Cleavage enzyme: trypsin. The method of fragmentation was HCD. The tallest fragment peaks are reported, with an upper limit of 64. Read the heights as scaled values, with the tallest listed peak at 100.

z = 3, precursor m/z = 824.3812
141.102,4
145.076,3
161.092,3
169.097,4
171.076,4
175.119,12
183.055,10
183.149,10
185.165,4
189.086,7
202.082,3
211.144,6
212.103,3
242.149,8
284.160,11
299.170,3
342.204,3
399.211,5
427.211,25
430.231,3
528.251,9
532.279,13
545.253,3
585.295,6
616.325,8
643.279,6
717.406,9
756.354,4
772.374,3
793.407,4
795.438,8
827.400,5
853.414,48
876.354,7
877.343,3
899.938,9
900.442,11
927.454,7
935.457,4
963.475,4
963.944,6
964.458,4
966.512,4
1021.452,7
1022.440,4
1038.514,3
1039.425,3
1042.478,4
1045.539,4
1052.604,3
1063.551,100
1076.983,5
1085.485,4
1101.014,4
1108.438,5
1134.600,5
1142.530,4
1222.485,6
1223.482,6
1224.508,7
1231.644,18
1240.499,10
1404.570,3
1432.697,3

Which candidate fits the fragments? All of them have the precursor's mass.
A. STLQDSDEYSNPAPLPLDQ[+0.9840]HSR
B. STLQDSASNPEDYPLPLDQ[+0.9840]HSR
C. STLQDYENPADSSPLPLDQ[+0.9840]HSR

The peptide is STLQDSDEYSNPAPLPLDQ[+0.9840]HSR (A).

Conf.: high, 99%
Fragment ions: 141.102 = internal PA-CO | 161.092 = a2+ | 169.097 = internal PA | 171.076 = b2-H2O+ | 175.119 = y1+ | 183.149 = internal PL-CO | 189.086 = b2+ | 202.082 = internal SN | 211.144 = internal PL | 212.103 = internal NP | 242.149 = internal LQ | 284.160 = b3-H2O+ | 399.211 = y3+ | 427.211 = y7++ | 430.231 = b4+ | 528.251 = y4+ | 532.279 = y9++ | 545.253 = b5+ | 616.325 = y11++ | 643.279 = y5+ | 756.354 = y6+ | 853.414 = y7+ | 876.354 = b8+ | 963.944 = y17++ | 966.512 = y8+ | 1021.452 = y18++ | 1039.425 = b9+ | 1045.539 = y9-H2O+ | 1063.551 = y9+ | 1076.983 = y19-NH3++ | 1085.485 = y19++ | 1108.438 = b10-H2O+ | 1134.600 = y10+ | 1222.485 = b11-H2O+ | 1223.482 = b11-NH3+ | 1231.644 = y11+ | 1240.499 = b11+ | 1432.697 = y13+